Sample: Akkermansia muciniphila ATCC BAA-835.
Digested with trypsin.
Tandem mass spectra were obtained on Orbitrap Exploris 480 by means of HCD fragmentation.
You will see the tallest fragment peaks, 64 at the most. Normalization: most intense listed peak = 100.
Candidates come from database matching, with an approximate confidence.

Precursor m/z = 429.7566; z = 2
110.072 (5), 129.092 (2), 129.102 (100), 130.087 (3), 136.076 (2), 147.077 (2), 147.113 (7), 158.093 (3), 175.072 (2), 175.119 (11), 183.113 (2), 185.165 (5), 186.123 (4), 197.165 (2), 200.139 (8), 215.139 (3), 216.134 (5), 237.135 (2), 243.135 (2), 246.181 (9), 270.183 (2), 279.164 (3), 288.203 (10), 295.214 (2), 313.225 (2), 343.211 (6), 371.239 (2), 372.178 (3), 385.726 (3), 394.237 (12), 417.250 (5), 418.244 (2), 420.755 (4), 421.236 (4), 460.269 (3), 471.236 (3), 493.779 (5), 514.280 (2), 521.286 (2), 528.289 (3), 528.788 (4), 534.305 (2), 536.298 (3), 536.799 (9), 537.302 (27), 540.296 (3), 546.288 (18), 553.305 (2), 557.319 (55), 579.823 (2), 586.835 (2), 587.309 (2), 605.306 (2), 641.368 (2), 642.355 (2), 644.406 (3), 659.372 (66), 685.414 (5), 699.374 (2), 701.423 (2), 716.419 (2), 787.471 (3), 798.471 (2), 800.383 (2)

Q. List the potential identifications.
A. AKLEEIR
Confidence in the match: near certain

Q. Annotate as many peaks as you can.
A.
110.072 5 ?
129.092 2 ?
129.102 100 ?
130.087 3 ?
136.076 2 ?
147.077 2 ?
147.113 7 ?
158.093 3 y1-NH3
175.072 2 ?
175.119 11 y1
183.113 2 b2-NH3
185.165 5 ?
186.123 4 ?
197.165 2 ?
200.139 8 b2
215.139 3 ?
216.134 5 ?
237.135 2 ?
243.135 2 ?
246.181 9 ?
270.183 2 ?
279.164 3 ?
288.203 10 y2
295.214 2 b3-H2O
313.225 2 b3
343.211 6 ?
371.239 2 ?
372.178 3 int(LEE)
385.726 3 y6-NH3²⁺
394.237 12 y6²⁺
417.250 5 y3
418.244 2 ?
420.755 4 precursor-H2O²⁺
421.236 4 ?
460.269 3 ?
471.236 3 ?
493.779 5 ?
514.280 2 ?
521.286 2 ?
528.289 3 ?
528.788 4 ?
534.305 2 ?
536.298 3 ?
536.799 9 ?
537.302 27 ?
540.296 3 ?
546.288 18 y4
553.305 2 ?
557.319 55 ?
579.823 2 ?
586.835 2 ?
587.309 2 ?
605.306 2 ?
641.368 2 y5-H2O
642.355 2 ?
644.406 3 ?
659.372 66 y5
685.414 5 ?
699.374 2 ?
701.423 2 ?
716.419 2 ?
787.471 3 y6
798.471 2 ?
800.383 2 ?

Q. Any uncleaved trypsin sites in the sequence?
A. Missed sites: 1, after K2.